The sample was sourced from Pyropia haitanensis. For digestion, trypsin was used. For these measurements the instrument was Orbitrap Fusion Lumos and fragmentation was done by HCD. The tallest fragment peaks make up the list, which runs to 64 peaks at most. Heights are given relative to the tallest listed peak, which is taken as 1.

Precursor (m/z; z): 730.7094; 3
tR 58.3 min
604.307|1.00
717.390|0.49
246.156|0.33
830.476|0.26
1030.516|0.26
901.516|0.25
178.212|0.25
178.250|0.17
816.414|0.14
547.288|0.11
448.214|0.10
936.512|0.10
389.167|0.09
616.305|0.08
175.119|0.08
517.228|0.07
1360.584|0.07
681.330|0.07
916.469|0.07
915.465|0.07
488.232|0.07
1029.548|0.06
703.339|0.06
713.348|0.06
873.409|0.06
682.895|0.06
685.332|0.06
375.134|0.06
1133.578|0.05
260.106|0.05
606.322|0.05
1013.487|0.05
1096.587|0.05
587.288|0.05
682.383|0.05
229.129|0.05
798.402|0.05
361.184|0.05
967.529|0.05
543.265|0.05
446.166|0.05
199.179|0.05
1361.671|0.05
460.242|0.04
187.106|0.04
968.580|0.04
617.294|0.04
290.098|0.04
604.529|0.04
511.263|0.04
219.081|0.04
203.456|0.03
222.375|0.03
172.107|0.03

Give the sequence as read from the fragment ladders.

Precursor: m/z 730.7094; charge: 3+; neutral mass: 2189.106 Da.

Start at 19.018 (water plus a proton) and follow the y series from the C-terminus:
y1 175.119: +156.101 = R
y2 246.156: +71.037 = A
y3 361.184: +115.028 = D
y4 448.214: +87.030 = S
y5 547.288: +99.074 = V
y6 604.307: +57.019 = G
y7 717.390: +113.083 = L/I
y8 830.476: +113.086 = L/I
y9 901.516: +71.040 = A
Remainder from the last y ion to MH+: 1288.60 = a gap of unknown composition

b series, N-terminal residue first, counted from a proton (1.007):
b ion 187.106: +186.099 = a mass that would fit W, or S + V
b ion 389.167: +202.061 = a mass that would fit A + M, or C + V, or D + S
b ion 488.232: +99.065 = V
b ion 616.305: +128.073 = Q
b ion 703.339: +87.034 = S
b ion 816.414: +113.075 = L/I
b ion 915.465: +99.051 = V

Joining the ladders at b 915.465 and y 901.516: 374.14 = a gap of unknown composition

The steps fix (186.099 Da)(202.061 Da)VQSLV(374.14 Da)ALLGVSDAR, where a mass stands for residues that they leave open. Read L as L or I.

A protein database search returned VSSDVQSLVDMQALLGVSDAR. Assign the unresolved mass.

Gap 186.099 -> VS (186.100)
Gap 202.061 -> SD (202.059)
Gap 374.14 -> DMQ (374.126)
Total: 2189.100 Da calculated, 2189.106 Da from the precursor.

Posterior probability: 0.99
Matched peaks:
175.119  y1
246.156  y2
361.184  y3
448.214  y4
547.288  y5
604.307  y6
717.390  y7
830.476  y8
901.516  y9
187.106  b2
389.167  b4
488.232  b5
616.305  b6
703.339  b7
816.414  b8
915.465  b9
1030.516  b10
229.129  y2-NH3
587.288  y6-NH3
798.402  b8-H2O
1013.487  b10-NH3
460.242  a5
260.106  internal-MQ
290.098  internal-SSD
375.134  internal-DMQ
916.469  b9 isotope